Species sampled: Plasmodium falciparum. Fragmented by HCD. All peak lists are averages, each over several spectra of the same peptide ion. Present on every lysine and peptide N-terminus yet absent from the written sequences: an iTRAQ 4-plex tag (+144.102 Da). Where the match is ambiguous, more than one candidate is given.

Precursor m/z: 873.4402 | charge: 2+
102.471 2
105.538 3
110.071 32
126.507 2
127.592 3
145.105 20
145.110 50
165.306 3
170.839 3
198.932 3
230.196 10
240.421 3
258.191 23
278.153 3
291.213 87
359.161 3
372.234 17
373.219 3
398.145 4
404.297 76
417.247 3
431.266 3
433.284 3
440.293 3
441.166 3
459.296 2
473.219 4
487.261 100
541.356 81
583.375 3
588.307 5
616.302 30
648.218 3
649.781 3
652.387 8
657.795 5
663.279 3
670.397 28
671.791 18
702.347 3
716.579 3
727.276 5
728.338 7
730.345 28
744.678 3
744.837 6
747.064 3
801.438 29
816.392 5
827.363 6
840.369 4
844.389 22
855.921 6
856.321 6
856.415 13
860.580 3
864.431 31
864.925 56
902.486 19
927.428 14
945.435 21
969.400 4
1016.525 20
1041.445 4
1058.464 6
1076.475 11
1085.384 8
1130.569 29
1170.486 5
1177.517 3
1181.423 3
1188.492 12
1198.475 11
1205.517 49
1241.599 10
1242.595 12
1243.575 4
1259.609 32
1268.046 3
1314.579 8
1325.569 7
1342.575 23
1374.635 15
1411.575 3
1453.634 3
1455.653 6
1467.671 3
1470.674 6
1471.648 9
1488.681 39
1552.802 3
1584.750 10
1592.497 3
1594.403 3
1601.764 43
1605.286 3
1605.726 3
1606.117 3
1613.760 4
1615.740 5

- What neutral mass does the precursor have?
  In daltons, 1744.866, from (m/z − 1.00728) × 2.

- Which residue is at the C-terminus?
  The residue is lysine (K).

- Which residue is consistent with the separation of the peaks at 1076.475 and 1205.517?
  With a residue mass of 129.043, glutamate (E) matches the gap of 129.042.

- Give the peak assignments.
  110.071 imm H; 145.110 intact tag; 230.196 a1; 258.191 b1; 291.213 y1; 372.234 b2; 398.145 MEH internal; 404.297 y2; 487.261 b3; 541.356 y3; 588.307 a4; 616.302 b4; 652.387 y4-H2O; 663.279 b10-NH3++; 670.397 y4; 671.791 b10++; 702.347 a5; 728.338 b11++; 730.345 b5; 744.837 y11++; 801.438 y5; 816.392 a6; 827.363 b6-NH3; 844.389 b6; 864.431 precursor-H2O++; 864.925 precursor-NH3++; 902.486 y6; 927.428 b7-H2O; 945.435 b7; 1016.525 y7; 1058.464 b8-H2O; 1076.475 b8; 1130.569 y8; 1177.517 a9; 1188.492 b9-NH3; 1205.517 b9; 1241.599 y9-H2O; 1242.595 y9-NH3; 1259.609 y9; 1314.579 a10; 1342.575 b10; 1374.635 y10; 1455.653 b11; 1470.674 y11-H2O; 1471.648 y11-NH3; 1488.681 y11

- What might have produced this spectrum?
  INDENNTMEHIK
Chance of being right: 99%
Other possibilities: n/a

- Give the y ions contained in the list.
  y1, y2, y3, y4, y5, y6, y7, y8, y9, y10 and y11.

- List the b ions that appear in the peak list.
  b1, b2, b3, b4, b5, b6, b7, b8, b9, b10 and b11.

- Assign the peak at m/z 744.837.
  m/z 744.837 corresponds to y11++, i.e. the last 11 residues (NDENNTMEHIK), charge 2+.